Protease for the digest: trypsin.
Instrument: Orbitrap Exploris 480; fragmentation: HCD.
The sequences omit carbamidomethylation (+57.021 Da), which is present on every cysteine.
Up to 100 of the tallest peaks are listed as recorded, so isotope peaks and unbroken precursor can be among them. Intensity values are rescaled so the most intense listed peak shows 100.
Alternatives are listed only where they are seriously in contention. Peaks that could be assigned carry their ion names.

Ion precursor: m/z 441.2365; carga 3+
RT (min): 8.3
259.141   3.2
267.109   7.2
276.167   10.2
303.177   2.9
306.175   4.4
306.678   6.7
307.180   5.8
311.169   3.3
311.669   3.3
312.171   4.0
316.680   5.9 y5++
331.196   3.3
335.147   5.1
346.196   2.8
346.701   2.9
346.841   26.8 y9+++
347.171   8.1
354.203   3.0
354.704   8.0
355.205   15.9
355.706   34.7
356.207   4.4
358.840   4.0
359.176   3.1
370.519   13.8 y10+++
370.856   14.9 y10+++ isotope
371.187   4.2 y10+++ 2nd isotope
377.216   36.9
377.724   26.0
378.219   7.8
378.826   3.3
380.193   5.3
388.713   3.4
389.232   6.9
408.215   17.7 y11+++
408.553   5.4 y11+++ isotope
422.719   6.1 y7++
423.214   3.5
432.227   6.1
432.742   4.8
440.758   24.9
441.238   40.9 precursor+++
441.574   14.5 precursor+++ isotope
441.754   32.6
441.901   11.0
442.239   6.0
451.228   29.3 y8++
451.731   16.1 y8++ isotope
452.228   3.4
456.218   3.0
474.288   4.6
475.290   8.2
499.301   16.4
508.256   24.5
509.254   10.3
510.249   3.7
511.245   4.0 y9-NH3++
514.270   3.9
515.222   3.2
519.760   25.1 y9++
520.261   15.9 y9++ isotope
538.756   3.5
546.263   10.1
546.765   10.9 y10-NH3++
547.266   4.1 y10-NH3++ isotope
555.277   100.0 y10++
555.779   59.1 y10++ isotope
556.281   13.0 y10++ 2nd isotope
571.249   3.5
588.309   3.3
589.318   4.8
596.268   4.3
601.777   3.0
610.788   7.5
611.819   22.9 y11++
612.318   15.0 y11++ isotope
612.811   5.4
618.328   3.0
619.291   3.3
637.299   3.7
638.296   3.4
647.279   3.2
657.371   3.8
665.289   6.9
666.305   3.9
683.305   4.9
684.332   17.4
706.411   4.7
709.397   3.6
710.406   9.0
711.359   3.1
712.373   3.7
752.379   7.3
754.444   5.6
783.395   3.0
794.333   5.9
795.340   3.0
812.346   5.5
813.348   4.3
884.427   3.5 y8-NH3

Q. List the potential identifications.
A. VIAHGPDRETAR (prob. 98%)